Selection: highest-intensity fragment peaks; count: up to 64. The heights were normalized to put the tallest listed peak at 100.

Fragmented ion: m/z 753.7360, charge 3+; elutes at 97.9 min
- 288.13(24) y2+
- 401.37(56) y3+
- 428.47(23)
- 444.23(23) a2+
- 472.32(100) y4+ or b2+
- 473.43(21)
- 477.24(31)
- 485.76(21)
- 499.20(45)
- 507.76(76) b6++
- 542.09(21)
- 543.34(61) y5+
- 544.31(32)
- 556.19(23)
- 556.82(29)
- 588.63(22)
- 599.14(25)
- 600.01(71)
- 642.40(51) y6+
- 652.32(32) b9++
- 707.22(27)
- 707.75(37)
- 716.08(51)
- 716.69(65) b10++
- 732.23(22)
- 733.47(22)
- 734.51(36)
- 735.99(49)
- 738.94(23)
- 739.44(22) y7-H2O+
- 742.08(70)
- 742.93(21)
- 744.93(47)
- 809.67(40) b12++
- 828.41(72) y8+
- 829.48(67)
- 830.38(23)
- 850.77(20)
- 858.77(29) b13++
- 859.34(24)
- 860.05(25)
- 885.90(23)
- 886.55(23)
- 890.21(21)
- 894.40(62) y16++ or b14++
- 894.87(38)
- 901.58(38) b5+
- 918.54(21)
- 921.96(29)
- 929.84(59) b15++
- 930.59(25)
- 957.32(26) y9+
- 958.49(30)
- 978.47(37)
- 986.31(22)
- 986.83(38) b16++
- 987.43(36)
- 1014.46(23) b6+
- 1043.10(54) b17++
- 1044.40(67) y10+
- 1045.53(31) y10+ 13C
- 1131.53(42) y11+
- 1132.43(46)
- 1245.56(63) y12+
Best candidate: NK[TMT6plex]ENWLNSSEADVAALIR
P(correct): 0.99
Modified residues: a TMT 6/10/11-plex tag on K2 | Calculated mass: 2258.1858 Da | Explained intensity: 47% | Backbone bonds with an ion: 11 of 17 | Source protein: Phycobilisome linker polypeptide (cpcC, B1X535) | Location: 19-36 | Order not shown by the fragments: N1-W5, A11-D12

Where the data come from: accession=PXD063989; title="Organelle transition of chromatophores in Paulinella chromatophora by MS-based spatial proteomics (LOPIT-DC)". Sampled organism(s): Paulinella chromatophora. Conditions of this sample: material: cells; channels: 10 differential centrifugation fractions plus whole cell lysate. Proteolytic enzyme: trypsin. MS2 spectra: CID, acquired on Orbitrap Fusion Lumos. Expect fragment mass errors of up to 0.5 m/z.